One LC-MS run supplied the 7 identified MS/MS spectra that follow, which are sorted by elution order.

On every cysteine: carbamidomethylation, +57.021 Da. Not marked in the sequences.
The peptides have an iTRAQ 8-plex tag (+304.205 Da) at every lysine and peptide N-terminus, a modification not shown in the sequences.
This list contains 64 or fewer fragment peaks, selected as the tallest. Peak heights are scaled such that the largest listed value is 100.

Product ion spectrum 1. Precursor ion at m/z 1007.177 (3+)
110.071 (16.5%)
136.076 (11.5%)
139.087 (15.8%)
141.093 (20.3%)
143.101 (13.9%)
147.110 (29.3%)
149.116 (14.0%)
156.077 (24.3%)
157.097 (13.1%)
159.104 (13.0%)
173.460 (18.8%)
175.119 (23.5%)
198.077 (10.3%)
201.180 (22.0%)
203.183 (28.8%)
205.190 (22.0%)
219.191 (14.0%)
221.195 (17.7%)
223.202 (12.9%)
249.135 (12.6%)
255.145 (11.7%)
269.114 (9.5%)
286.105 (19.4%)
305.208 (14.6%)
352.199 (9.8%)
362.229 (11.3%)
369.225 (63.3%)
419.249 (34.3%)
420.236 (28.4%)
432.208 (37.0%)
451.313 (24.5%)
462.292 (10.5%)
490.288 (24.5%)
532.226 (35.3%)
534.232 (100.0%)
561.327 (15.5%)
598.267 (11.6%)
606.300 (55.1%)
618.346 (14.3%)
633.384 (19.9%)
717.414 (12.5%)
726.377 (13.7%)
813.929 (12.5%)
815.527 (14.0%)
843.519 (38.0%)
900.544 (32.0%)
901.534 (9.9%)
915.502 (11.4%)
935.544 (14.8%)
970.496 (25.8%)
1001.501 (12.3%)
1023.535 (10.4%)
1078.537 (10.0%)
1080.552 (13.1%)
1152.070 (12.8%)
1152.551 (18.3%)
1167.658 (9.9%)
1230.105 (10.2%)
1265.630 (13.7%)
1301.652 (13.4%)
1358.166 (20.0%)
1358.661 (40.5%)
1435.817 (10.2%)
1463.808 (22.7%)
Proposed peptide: NAAGVFSEPSESTGAITVRDEVEPPR
Match probability: 0.90
Calculated mass: 3018.5201 Da; Share of listed intensity explained: 26%
Peak annotations:
110.071 (16.5%) [unknown]
136.076 (11.5%) [unknown]
139.087 (15.8%) [unknown]
141.093 (20.3%) [unknown]
143.101 (13.9%) [unknown]
147.110 (29.3%) [unknown]
149.116 (14.0%) [unknown]
156.077 (24.3%) [unknown]
157.097 (13.1%) [unknown]
159.104 (13.0%) [unknown]
173.460 (18.8%) [unknown]
175.119 (23.5%) [y1]
198.077 (10.3%) [unknown]
201.180 (22.0%) [unknown]
203.183 (28.8%) [unknown]
205.190 (22.0%) [unknown]
219.191 (14.0%) [unknown]
221.195 (17.7%) [unknown]
223.202 (12.9%) [unknown]
249.135 (12.6%) [unknown]
255.145 (11.7%) [y2-NH3]
269.114 (9.5%) [unknown]
286.105 (19.4%) [unknown]
305.208 (14.6%) [unknown]
352.199 (9.8%) [y3-NH3]
362.229 (11.3%) [unknown]
369.225 (63.3%) [y3]
419.249 (34.3%) [b1]
420.236 (28.4%) [unknown]
432.208 (37.0%) [unknown]
451.313 (24.5%) [unknown]
462.292 (10.5%) [a2]
490.288 (24.5%) [b2]
532.226 (35.3%) [unknown]
534.232 (100.0%) [unknown]
561.327 (15.5%) [b3]
598.267 (11.6%) [unknown]
606.300 (55.1%) [unknown]
618.346 (14.3%) [b4]
633.384 (19.9%) [unknown]
717.414 (12.5%) [b5]
726.377 (13.7%) [y6]
813.929 (12.5%) [y15 2+]
815.527 (14.0%) [unknown]
843.519 (38.0%) [unknown]
900.544 (32.0%) [unknown]
901.534 (9.9%) [unknown]
915.502 (11.4%) [unknown]
935.544 (14.8%) [unknown]
970.496 (25.8%) [y18 2+]
1001.501 (12.3%) [prec-NH3 3+]
1023.535 (10.4%) [unknown]
1078.537 (10.0%) [y20 2+]
1080.552 (13.1%) [b8]
1152.070 (12.8%) [y21 2+]
1152.551 (18.3%) [unknown]
1167.658 (9.9%) [unknown]
1230.105 (10.2%) [y23 2+]
1265.630 (13.7%) [y24 2+]
1301.652 (13.4%) [unknown]
1358.166 (20.0%) [unknown]
1358.661 (40.5%) [unknown]
1435.817 (10.2%) [unknown]
1463.808 (22.7%) [unknown]

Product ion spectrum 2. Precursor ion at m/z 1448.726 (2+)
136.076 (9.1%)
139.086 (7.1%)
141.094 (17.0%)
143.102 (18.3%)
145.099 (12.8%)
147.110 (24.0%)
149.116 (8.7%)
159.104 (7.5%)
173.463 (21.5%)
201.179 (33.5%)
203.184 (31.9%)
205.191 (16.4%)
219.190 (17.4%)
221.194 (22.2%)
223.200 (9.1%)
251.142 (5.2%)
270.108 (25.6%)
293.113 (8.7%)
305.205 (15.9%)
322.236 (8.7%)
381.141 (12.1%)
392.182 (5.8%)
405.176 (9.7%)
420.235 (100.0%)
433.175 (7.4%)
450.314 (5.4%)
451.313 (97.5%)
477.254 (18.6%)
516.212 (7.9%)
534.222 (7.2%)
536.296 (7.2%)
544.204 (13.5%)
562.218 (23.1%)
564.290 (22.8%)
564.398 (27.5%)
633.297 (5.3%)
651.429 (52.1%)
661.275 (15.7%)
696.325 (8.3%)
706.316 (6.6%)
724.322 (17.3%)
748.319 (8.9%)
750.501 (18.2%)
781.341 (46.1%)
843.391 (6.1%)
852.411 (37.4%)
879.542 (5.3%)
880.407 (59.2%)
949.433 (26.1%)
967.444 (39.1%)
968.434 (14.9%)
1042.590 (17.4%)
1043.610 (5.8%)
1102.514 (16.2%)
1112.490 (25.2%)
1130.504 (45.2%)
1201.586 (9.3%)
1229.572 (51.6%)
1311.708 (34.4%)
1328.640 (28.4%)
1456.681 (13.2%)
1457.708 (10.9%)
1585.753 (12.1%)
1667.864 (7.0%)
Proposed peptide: DGSCGVSYVVQEPGDYEVSIK
Match probability: 0.99
Calculated mass: 2895.4422 Da; Share of listed intensity explained: 69%
Peak annotations:
136.076 (9.1%) [imm Y]
139.086 (7.1%) [unknown]
141.094 (17.0%) [unknown]
143.102 (18.3%) [unknown]
145.099 (12.8%) [unknown]
147.110 (24.0%) [unknown]
149.116 (8.7%) [unknown]
159.104 (7.5%) [unknown]
173.463 (21.5%) [unknown]
201.179 (33.5%) [unknown]
203.184 (31.9%) [unknown]
205.191 (16.4%) [unknown]
219.190 (17.4%) [unknown]
221.194 (22.2%) [unknown]
223.200 (9.1%) [unknown]
251.142 (5.2%) [unknown]
270.108 (25.6%) [int PGD]
293.113 (8.7%) [int YE]
305.205 (15.9%) [unknown]
322.236 (8.7%) [unknown]
381.141 (12.1%) [unknown]
392.182 (5.8%) [int YEV]
405.176 (9.7%) [unknown]
420.235 (100.0%) [b1]
433.175 (7.4%) [unknown]
450.314 (5.4%) [unknown]
451.313 (97.5%) [y1]
477.254 (18.6%) [b2]
516.212 (7.9%) [unknown]
534.222 (7.2%) [unknown]
536.296 (7.2%) [a3]
544.204 (13.5%) [unknown]
562.218 (23.1%) [unknown]
564.290 (22.8%) [b3]
564.398 (27.5%) [y2]
633.297 (5.3%) [unknown]
651.429 (52.1%) [y3]
661.275 (15.7%) [int PGDYEV]
696.325 (8.3%) [a4]
706.316 (6.6%) [b4-H2O]
724.322 (17.3%) [b4]
748.319 (8.9%) [unknown]
750.501 (18.2%) [y4]
781.341 (46.1%) [b5]
843.391 (6.1%) [unknown]
852.411 (37.4%) [a6]
879.542 (5.3%) [y5]
880.407 (59.2%) [b6]
949.433 (26.1%) [b7-H2O]
967.444 (39.1%) [b7]
968.434 (14.9%) [unknown]
1042.590 (17.4%) [y6]
1043.610 (5.8%) [unknown]
1102.514 (16.2%) [a8]
1112.490 (25.2%) [b8-H2O]
1130.504 (45.2%) [b8]
1201.586 (9.3%) [y19-H2O 2+]
1229.572 (51.6%) [b9]
1311.708 (34.4%) [y9]
1328.640 (28.4%) [b10]
1456.681 (13.2%) [b11]
1457.708 (10.9%) [unknown]
1585.753 (12.1%) [b12]
1667.864 (7.0%) [y12]

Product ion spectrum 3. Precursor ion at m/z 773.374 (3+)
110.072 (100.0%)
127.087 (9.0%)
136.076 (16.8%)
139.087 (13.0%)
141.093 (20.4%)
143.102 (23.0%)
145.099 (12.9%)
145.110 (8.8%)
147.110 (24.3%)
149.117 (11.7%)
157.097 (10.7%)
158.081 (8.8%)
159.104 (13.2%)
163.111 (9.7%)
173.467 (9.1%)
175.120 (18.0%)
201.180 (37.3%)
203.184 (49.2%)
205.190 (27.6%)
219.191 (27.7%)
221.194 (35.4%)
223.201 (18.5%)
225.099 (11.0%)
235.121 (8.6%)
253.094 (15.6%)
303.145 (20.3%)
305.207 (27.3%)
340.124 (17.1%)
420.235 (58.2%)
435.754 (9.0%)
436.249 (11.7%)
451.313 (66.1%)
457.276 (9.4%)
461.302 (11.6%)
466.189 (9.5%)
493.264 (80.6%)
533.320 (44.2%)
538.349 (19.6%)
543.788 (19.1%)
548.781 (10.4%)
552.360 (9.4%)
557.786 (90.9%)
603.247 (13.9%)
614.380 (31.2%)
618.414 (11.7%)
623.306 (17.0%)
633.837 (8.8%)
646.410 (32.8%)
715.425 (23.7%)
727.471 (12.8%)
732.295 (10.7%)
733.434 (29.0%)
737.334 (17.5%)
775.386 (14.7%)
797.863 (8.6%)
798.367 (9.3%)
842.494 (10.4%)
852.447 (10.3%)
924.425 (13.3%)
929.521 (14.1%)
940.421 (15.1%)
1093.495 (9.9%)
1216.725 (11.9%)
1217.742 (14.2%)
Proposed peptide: MEGDLNEMEIQLNHANR
Match probability: 0.90
Calculated mass: 2317.1098 Da; Share of listed intensity explained: 14%
Peak annotations:
110.072 (100.0%) [imm H]
127.087 (9.0%) [unknown]
136.076 (16.8%) [unknown]
139.087 (13.0%) [unknown]
141.093 (20.4%) [unknown]
143.102 (23.0%) [unknown]
145.099 (12.9%) [unknown]
145.110 (8.8%) [unknown]
147.110 (24.3%) [unknown]
149.117 (11.7%) [unknown]
157.097 (10.7%) [unknown]
158.081 (8.8%) [unknown]
159.104 (13.2%) [unknown]
163.111 (9.7%) [unknown]
173.467 (9.1%) [unknown]
175.120 (18.0%) [y1]
201.180 (37.3%) [unknown]
203.184 (49.2%) [unknown]
205.190 (27.6%) [unknown]
219.191 (27.7%) [unknown]
221.194 (35.4%) [unknown]
223.201 (18.5%) [unknown]
225.099 (11.0%) [unknown]
235.121 (8.6%) [unknown]
253.094 (15.6%) [unknown]
303.145 (20.3%) [unknown]
305.207 (27.3%) [cleaved tag]
340.124 (17.1%) [unknown]
420.235 (58.2%) [unknown]
435.754 (9.0%) [unknown]
436.249 (11.7%) [b1]
451.313 (66.1%) [unknown]
457.276 (9.4%) [unknown]
461.302 (11.6%) [unknown]
466.189 (9.5%) [unknown]
493.264 (80.6%) [unknown]
533.320 (44.2%) [unknown]
538.349 (19.6%) [unknown]
543.788 (19.1%) [unknown]
548.781 (10.4%) [unknown]
552.360 (9.4%) [unknown]
557.786 (90.9%) [unknown]
603.247 (13.9%) [unknown]
614.380 (31.2%) [unknown]
618.414 (11.7%) [unknown]
623.306 (17.0%) [unknown]
633.837 (8.8%) [unknown]
646.410 (32.8%) [unknown]
715.425 (23.7%) [unknown]
727.471 (12.8%) [unknown]
732.295 (10.7%) [unknown]
733.434 (29.0%) [unknown]
737.334 (17.5%) [b4]
775.386 (14.7%) [unknown]
797.863 (8.6%) [unknown]
798.367 (9.3%) [unknown]
842.494 (10.4%) [unknown]
852.447 (10.3%) [y7]
924.425 (13.3%) [unknown]
929.521 (14.1%) [unknown]
940.421 (15.1%) [unknown]
1093.495 (9.9%) [b7]
1216.725 (11.9%) [unknown]
1217.742 (14.2%) [unknown]

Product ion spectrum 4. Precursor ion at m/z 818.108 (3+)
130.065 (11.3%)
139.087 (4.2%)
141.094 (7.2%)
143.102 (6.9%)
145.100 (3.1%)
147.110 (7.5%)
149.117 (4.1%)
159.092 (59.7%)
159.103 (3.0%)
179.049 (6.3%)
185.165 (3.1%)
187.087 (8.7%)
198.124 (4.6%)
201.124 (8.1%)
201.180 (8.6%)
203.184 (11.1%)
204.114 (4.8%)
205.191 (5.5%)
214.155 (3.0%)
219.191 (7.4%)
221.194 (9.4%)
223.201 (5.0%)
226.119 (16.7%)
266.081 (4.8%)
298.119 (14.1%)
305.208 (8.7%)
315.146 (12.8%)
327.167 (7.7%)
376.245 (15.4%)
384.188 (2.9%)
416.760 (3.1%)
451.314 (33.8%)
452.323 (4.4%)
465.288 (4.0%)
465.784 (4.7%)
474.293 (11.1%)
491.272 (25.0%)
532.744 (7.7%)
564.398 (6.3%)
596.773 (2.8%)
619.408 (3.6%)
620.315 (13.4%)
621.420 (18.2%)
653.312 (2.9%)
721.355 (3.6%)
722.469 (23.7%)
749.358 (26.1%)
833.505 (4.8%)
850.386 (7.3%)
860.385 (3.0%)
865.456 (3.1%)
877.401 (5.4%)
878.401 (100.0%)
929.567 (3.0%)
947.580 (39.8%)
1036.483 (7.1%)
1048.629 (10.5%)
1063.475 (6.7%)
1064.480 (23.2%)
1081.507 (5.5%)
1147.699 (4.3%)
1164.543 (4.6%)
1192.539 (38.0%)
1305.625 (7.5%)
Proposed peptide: ADEEEWQIVTPQTGLK
Match probability: 0.99
Calculated mass: 2451.3107 Da; Share of listed intensity explained: 73%
Peak annotations:
130.065 (11.3%) [unknown]
139.087 (4.2%) [unknown]
141.094 (7.2%) [unknown]
143.102 (6.9%) [unknown]
145.100 (3.1%) [unknown]
147.110 (7.5%) [unknown]
149.117 (4.1%) [unknown]
159.092 (59.7%) [imm W]
159.103 (3.0%) [unknown]
179.049 (6.3%) [unknown]
185.165 (3.1%) [unknown]
187.087 (8.7%) [unknown]
198.124 (4.6%) [int PQ-CO]
201.124 (8.1%) [int VT]
201.180 (8.6%) [unknown]
203.184 (11.1%) [unknown]
204.114 (4.8%) [unknown]
205.191 (5.5%) [unknown]
214.155 (3.0%) [unknown]
219.191 (7.4%) [unknown]
221.194 (9.4%) [unknown]
223.201 (5.0%) [unknown]
226.119 (16.7%) [int PQ]
266.081 (4.8%) [unknown]
298.119 (14.1%) [unknown]
305.208 (8.7%) [unknown]
315.146 (12.8%) [int WQ]
327.167 (7.7%) [int TPQ]
376.245 (15.4%) [b1]
384.188 (2.9%) [int PQTG]
416.760 (3.1%) [y5-H2O 2+]
451.314 (33.8%) [y1]
452.323 (4.4%) [unknown]
465.288 (4.0%) [y6-H2O 2+]
465.784 (4.7%) [y6-NH3 2+]
474.293 (11.1%) [y6 2+]
491.272 (25.0%) [b2]
532.744 (7.7%) [unknown]
564.398 (6.3%) [y2]
596.773 (2.8%) [unknown]
619.408 (3.6%) [unknown]
620.315 (13.4%) [b3]
621.420 (18.2%) [y3]
653.312 (2.9%) [unknown]
721.355 (3.6%) [unknown]
722.469 (23.7%) [y4]
749.358 (26.1%) [b4]
833.505 (4.8%) [y5-NH3]
850.386 (7.3%) [unknown]
860.385 (3.0%) [b5-H2O]
865.456 (3.1%) [unknown]
877.401 (5.4%) [unknown]
878.401 (100.0%) [b5]
929.567 (3.0%) [y6-H2O]
947.580 (39.8%) [y6]
1036.483 (7.1%) [a6]
1048.629 (10.5%) [y7]
1063.475 (6.7%) [unknown]
1064.480 (23.2%) [b6]
1081.507 (5.5%) [unknown]
1147.699 (4.3%) [y8]
1164.543 (4.6%) [a7]
1192.539 (38.0%) [b7]
1305.625 (7.5%) [b8]

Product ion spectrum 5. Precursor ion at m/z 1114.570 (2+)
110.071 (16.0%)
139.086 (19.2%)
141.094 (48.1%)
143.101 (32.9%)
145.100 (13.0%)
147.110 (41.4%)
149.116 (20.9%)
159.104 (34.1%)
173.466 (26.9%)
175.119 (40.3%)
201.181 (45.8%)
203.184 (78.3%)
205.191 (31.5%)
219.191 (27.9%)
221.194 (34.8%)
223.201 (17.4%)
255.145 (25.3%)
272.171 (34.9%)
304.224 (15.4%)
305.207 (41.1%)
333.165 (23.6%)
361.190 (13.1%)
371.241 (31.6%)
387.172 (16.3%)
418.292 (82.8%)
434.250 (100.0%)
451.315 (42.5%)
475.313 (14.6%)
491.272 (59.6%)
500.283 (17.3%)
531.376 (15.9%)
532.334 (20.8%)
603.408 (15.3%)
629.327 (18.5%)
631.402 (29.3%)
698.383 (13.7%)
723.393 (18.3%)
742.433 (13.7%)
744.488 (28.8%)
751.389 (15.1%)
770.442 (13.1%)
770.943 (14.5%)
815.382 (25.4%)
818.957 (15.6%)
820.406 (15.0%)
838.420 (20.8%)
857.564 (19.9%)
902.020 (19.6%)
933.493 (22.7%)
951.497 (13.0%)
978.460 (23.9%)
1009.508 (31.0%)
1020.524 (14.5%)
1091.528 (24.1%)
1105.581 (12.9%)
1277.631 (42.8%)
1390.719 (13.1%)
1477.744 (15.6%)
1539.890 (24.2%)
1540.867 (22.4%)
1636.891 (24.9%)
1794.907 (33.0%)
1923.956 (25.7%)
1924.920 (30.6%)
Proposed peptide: EGPYSISVLYGEEEVPR
Match probability: 0.99
Calculated mass: 2227.1315 Da; Share of listed intensity explained: 36%; Protein's organism: Sus scrofa
Peak annotations:
110.071 (16.0%) [unknown]
139.086 (19.2%) [unknown]
141.094 (48.1%) [unknown]
143.101 (32.9%) [unknown]
145.100 (13.0%) [unknown]
147.110 (41.4%) [unknown]
149.116 (20.9%) [unknown]
159.104 (34.1%) [unknown]
173.466 (26.9%) [unknown]
175.119 (40.3%) [y1]
201.181 (45.8%) [unknown]
203.184 (78.3%) [unknown]
205.191 (31.5%) [unknown]
219.191 (27.9%) [unknown]
221.194 (34.8%) [unknown]
223.201 (17.4%) [unknown]
255.145 (25.3%) [y2-NH3]
272.171 (34.9%) [y2]
304.224 (15.4%) [unknown]
305.207 (41.1%) [unknown]
333.165 (23.6%) [unknown]
361.190 (13.1%) [unknown]
371.241 (31.6%) [y3]
387.172 (16.3%) [unknown]
418.292 (82.8%) [unknown]
434.250 (100.0%) [b1]
451.315 (42.5%) [unknown]
475.313 (14.6%) [unknown]
491.272 (59.6%) [b2]
500.283 (17.3%) [y4]
531.376 (15.9%) [unknown]
532.334 (20.8%) [unknown]
603.408 (15.3%) [unknown]
629.327 (18.5%) [y5]
631.402 (29.3%) [unknown]
698.383 (13.7%) [unknown]
723.393 (18.3%) [a4]
742.433 (13.7%) [unknown]
744.488 (28.8%) [unknown]
751.389 (15.1%) [b4]
770.442 (13.1%) [unknown]
770.943 (14.5%) [unknown]
815.382 (25.4%) [y7]
818.957 (15.6%) [unknown]
820.406 (15.0%) [b5-H2O]
838.420 (20.8%) [b5]
857.564 (19.9%) [unknown]
902.020 (19.6%) [unknown]
933.493 (22.7%) [b6-H2O]
951.497 (13.0%) [b6]
978.460 (23.9%) [y8]
1009.508 (31.0%) [unknown]
1020.524 (14.5%) [b7-H2O]
1091.528 (24.1%) [y9]
1105.581 (12.9%) [prec-H2O 2+]
1277.631 (42.8%) [y11]
1390.719 (13.1%) [y12]
1477.744 (15.6%) [y13]
1539.890 (24.2%) [unknown]
1540.867 (22.4%) [unknown]
1636.891 (24.9%) [unknown]
1794.907 (33.0%) [y16]
1923.956 (25.7%) [unknown]
1924.920 (30.6%) [unknown]

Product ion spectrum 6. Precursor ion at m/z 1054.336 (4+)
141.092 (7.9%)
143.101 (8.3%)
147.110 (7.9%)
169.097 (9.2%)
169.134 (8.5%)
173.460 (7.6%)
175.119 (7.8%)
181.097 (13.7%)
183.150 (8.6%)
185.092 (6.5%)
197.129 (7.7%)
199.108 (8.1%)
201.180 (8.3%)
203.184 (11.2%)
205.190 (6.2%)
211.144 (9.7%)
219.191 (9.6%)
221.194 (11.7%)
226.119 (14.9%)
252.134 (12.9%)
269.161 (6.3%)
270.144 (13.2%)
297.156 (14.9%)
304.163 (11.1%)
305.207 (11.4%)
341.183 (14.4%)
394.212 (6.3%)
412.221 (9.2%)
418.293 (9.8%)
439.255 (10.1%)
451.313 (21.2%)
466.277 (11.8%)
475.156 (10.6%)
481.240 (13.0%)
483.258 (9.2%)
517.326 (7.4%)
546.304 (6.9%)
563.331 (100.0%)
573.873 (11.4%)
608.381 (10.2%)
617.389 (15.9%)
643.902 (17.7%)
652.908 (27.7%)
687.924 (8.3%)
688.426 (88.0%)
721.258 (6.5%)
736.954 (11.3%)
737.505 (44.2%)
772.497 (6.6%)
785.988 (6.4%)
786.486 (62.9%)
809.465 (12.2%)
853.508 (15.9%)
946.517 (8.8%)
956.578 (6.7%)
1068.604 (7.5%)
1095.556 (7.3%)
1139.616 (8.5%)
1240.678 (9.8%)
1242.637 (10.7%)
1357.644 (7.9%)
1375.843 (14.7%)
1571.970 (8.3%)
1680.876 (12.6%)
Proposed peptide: KPAAGLSAAPVPTAAAAPSPAGAPLLDFGNDFVPPPPR
Match probability: 0.90
Calculated mass: 4213.3149 Da; Share of listed intensity explained: 75%; Protein's organism: Sus scrofa
Peak annotations:
141.092 (7.9%) [unknown]
143.101 (8.3%) [unknown]
147.110 (7.9%) [unknown]
169.097 (9.2%) [int PA]
169.134 (8.5%) [int PV-CO]
173.460 (7.6%) [unknown]
175.119 (7.8%) [y1]
181.097 (13.7%) [int PT-H2O]
183.150 (8.6%) [int PL-CO]
185.092 (6.5%) [int PS]
197.129 (7.7%) [int PV]
199.108 (8.1%) [int PT]
201.180 (8.3%) [unknown]
203.184 (11.2%) [unknown]
205.190 (6.2%) [unknown]
211.144 (9.7%) [int PL]
219.191 (9.6%) [unknown]
221.194 (11.7%) [unknown]
226.119 (14.9%) [int PAG]
252.134 (12.9%) [int PTA-H2O]
269.161 (6.3%) [unknown]
270.144 (13.2%) [int PTA]
297.156 (14.9%) [int PAAG]
304.163 (11.1%) [unknown]
305.207 (11.4%) [unknown]
341.183 (14.4%) [int PTAA]
394.212 (6.3%) [unknown]
412.221 (9.2%) [int PTAAA]
418.293 (9.8%) [unknown]
439.255 (10.1%) [int PLLD]
451.313 (21.2%) [unknown]
466.277 (11.8%) [y4]
475.156 (10.6%) [unknown]
481.240 (13.0%) [int PSPAGA]
483.258 (9.2%) [int PTAAAA]
517.326 (7.4%) [b5 2+]
546.304 (6.9%) [y5-NH3]
563.331 (100.0%) [y5]
573.873 (11.4%) [b6 2+]
608.381 (10.2%) [b7-H2O 2+]
617.389 (15.9%) [b7 2+]
643.902 (17.7%) [b8-H2O 2+]
652.908 (27.7%) [b8 2+]
687.924 (8.3%) [unknown]
688.426 (88.0%) [b9 2+]
721.258 (6.5%) [unknown]
736.954 (11.3%) [b10 2+]
737.505 (44.2%) [b1]
772.497 (6.6%) [unknown]
785.988 (6.4%) [unknown]
786.486 (62.9%) [b11 2+]
809.465 (12.2%) [y7]
853.508 (15.9%) [unknown]
946.517 (8.8%) [unknown]
956.578 (6.7%) [b15 2+]
1068.604 (7.5%) [unknown]
1095.556 (7.3%) [y10]
1139.616 (8.5%) [unknown]
1240.678 (9.8%) [unknown]
1242.637 (10.7%) [y11]
1357.644 (7.9%) [y12]
1375.843 (14.7%) [b9]
1571.970 (8.3%) [b11]
1680.876 (12.6%) [y15]

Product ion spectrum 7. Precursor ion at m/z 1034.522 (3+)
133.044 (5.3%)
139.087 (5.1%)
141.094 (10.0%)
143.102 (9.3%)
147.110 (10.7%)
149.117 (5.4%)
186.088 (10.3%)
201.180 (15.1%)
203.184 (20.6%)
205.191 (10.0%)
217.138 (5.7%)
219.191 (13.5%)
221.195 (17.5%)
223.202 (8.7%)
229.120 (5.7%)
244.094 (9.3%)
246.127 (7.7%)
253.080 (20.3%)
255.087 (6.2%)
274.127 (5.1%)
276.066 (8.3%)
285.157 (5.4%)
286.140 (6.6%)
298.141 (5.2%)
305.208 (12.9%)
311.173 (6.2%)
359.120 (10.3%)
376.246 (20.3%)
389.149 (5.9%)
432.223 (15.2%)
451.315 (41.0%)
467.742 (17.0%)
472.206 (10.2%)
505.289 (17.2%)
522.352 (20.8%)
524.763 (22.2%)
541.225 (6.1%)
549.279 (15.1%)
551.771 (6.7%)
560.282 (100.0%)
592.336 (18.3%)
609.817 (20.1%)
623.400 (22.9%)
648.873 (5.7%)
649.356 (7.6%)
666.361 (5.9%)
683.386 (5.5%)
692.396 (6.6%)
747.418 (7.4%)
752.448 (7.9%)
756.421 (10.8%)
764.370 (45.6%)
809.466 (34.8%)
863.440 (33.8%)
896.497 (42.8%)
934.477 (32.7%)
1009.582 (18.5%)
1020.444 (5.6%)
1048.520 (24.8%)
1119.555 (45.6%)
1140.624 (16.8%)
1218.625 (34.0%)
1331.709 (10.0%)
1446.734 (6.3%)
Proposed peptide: KMEADLSQLQTEVEEAVQECR
Match probability: 0.90
Calculated mass: 3100.5630 Da; Share of listed intensity explained: 6%
Peak annotations:
133.044 (5.3%) [imm C(cam)]
139.087 (5.1%) [unknown]
141.094 (10.0%) [unknown]
143.102 (9.3%) [unknown]
147.110 (10.7%) [unknown]
149.117 (5.4%) [unknown]
186.088 (10.3%) [unknown]
201.180 (15.1%) [unknown]
203.184 (20.6%) [unknown]
205.191 (10.0%) [unknown]
217.138 (5.7%) [unknown]
219.191 (13.5%) [unknown]
221.195 (17.5%) [unknown]
223.202 (8.7%) [unknown]
229.120 (5.7%) [unknown]
244.094 (9.3%) [unknown]
246.127 (7.7%) [unknown]
253.080 (20.3%) [unknown]
255.087 (6.2%) [unknown]
274.127 (5.1%) [unknown]
276.066 (8.3%) [unknown]
285.157 (5.4%) [unknown]
286.140 (6.6%) [unknown]
298.141 (5.2%) [unknown]
305.208 (12.9%) [unknown]
311.173 (6.2%) [unknown]
359.120 (10.3%) [unknown]
376.246 (20.3%) [unknown]
389.149 (5.9%) [unknown]
432.223 (15.2%) [unknown]
451.315 (41.0%) [unknown]
467.742 (17.0%) [unknown]
472.206 (10.2%) [unknown]
505.289 (17.2%) [unknown]
522.352 (20.8%) [unknown]
524.763 (22.2%) [unknown]
541.225 (6.1%) [unknown]
549.279 (15.1%) [unknown]
551.771 (6.7%) [unknown]
560.282 (100.0%) [unknown]
592.336 (18.3%) [b5 2+]
609.817 (20.1%) [unknown]
623.400 (22.9%) [unknown]
648.873 (5.7%) [b6 2+]
649.356 (7.6%) [unknown]
666.361 (5.9%) [unknown]
683.386 (5.5%) [b7-H2O 2+]
692.396 (6.6%) [b7 2+]
747.418 (7.4%) [b8-H2O 2+]
752.448 (7.9%) [unknown]
756.421 (10.8%) [b8 2+]
764.370 (45.6%) [unknown]
809.466 (34.8%) [unknown]
863.440 (33.8%) [unknown]
896.497 (42.8%) [unknown]
934.477 (32.7%) [unknown]
1009.582 (18.5%) [unknown]
1020.444 (5.6%) [y8]
1048.520 (24.8%) [unknown]
1119.555 (45.6%) [unknown]
1140.624 (16.8%) [unknown]
1218.625 (34.0%) [unknown]
1331.709 (10.0%) [unknown]
1446.734 (6.3%) [unknown]

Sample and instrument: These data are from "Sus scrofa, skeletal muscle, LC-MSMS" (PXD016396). Sample source (organism): Sus scrofa domesticus. Muscle lysed in SDS/urea buffer with PMSF, reduced with TCEP, alkylated with iodoacetamide, trypsin digested, iTRAQ 8-plex labelled, pooled and fractionated; nano-LC-MS/MS on an Orbitrap instrument. Peptides were generated by digestion with trypsin. Instrument: Orbitrap Fusion; fragmentation: HCD.